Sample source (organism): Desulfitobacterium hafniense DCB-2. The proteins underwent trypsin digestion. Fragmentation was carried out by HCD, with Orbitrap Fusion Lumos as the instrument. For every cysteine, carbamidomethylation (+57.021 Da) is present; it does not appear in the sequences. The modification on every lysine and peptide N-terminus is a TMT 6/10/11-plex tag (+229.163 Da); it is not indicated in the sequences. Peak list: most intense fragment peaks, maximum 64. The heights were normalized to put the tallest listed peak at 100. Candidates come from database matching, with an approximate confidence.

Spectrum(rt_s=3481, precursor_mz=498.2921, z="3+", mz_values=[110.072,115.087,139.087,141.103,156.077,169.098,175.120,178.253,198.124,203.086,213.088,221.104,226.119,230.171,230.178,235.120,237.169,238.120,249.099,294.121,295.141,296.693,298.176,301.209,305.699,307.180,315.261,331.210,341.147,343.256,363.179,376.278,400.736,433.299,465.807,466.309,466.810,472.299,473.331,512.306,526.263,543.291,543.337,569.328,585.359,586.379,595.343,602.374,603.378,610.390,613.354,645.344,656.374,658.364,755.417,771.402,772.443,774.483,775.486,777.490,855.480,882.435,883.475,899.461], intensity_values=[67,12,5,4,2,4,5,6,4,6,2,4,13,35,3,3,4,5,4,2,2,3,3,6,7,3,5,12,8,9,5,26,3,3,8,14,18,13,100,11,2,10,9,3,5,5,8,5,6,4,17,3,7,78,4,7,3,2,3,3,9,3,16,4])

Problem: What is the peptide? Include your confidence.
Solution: IEADPQHPK
Reliability: 99%

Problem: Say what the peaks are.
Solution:
immonium H	110.072
internal-PQ-CO	198.124
internal-DP	213.088
internal-PQ	226.119
intact tag	230.171
internal-HP	235.120
y2(2+)	237.169
y3(2+)	305.699
a1	315.261
internal-DPQ	341.147
b1	343.256
internal-PQH	363.179
y1	376.278
b2	472.299
y2	473.331
b3	543.337
y3	610.390
b4	658.364
b5	755.417
a6	855.480
b6	883.475